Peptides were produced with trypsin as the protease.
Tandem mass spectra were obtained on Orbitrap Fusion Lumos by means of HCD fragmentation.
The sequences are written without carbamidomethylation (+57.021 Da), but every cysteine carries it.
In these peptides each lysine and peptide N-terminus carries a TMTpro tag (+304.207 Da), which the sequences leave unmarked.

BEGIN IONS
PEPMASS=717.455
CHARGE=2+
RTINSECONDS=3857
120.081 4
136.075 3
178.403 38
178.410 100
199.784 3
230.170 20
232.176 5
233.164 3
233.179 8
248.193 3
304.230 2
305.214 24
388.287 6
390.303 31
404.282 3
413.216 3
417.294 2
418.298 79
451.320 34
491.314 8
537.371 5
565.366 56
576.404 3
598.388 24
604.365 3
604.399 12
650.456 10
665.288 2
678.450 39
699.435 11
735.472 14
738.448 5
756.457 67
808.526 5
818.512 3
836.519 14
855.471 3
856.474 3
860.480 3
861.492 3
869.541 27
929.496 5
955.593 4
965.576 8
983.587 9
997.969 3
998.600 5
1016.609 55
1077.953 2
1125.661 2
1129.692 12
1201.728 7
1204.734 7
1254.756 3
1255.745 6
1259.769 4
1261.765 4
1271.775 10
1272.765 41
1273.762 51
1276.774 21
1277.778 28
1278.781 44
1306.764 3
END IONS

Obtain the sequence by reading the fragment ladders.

Converting the precursor at m/z 717.455 (2+) to neutral mass gives 1432.895 Da.

y-ion series, C-terminus onward, starting at 19.018 (water plus a proton):
y1 451.320: +432.302 = K(+304.21)
y2 598.388: +147.068 = F
y3 699.435: +101.047 = T
y4 756.457: +57.022 = G
y5 869.541: +113.084 = L/I
y6 1016.609: +147.068 = F
Remaining mass between the last y ion and MH+: 417.29 = L/I with the terminal +304.21

We read the b series from the N-terminus, starting from a proton (1.007):
b1 418.298: +417.291 = L/I with the terminal +304.21
b2 565.366: +147.068 = F
b3 678.450: +113.084 = L/I
b4 735.472: +57.022 = G
b5 836.519: +101.047 = T
b6 983.587: +147.068 = F
Step from the final b ion to the whole peptide (MH+ - H2O): 432.31 = K(+304.21)

Peptide: IFIGTFK | calculated mass: 1432.894 Da. Telling L from I takes more than these masses.

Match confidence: 99%
Assignments: b1 (418.298); y4 (756.457); b2 (565.366); y6 (1016.609); b3 (678.450); y1 (451.320); a1 (390.303); y5 (869.541); y2 (598.388); whole tag (305.214); b5 (836.519); b4 (735.472); y3 (699.435); a3 (650.456); b6 (983.587); b6-H2O (965.576); y4-H2O (738.448); a2 (537.371); y6-H2O (998.600); a5 (808.526); imm. F (120.081); a6 (955.593); b5-H2O (818.512)